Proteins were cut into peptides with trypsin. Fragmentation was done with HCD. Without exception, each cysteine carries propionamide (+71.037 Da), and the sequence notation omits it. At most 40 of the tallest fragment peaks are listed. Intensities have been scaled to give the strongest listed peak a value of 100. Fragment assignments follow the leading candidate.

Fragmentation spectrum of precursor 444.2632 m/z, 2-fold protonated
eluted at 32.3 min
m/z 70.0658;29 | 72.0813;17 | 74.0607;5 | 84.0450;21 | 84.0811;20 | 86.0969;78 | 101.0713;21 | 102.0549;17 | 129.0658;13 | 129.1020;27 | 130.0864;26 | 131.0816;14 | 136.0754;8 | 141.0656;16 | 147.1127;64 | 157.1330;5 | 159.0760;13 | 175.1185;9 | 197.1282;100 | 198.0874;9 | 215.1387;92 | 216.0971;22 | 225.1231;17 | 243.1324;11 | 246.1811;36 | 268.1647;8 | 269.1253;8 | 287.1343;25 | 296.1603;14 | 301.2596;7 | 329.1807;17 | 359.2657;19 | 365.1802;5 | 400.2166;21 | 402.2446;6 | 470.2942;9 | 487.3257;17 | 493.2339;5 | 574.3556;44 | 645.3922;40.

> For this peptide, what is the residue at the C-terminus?
Lysine (K).

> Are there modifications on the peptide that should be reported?
No reportable modification.

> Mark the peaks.
a2 (215.1387), Imm-L/I (86.0969), y1 (147.1127), y5 (574.3556), y6 (645.3922), y2 (246.1811), y1-H2O (129.1020), y1-NH3 (130.0864), ASQ internal (287.1343), SQ internal (216.0971), Imm-Q (101.0713), Imm-E-H2O (84.0450), LASQ internal (400.2166), Imm-K-NH3 (84.0811), y3 (359.2657), b2-H2O (225.1231), SQI internal (329.1807), Imm-V (72.0813), y4 (487.3257), a1 (102.0549), AS-H2O internal (141.0656), AS-CO internal (131.0816), b3-H2O (296.1603), AS internal (159.0760), b2 (243.1324), y4-NH3 (470.2942), SQ-H2O internal (198.0874), ASQ-H2O internal (269.1253)

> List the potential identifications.
ELASQIVK (0.99)

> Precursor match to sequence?
That is an error of -0.6 ppm, since the calculated m/z is 444.2635.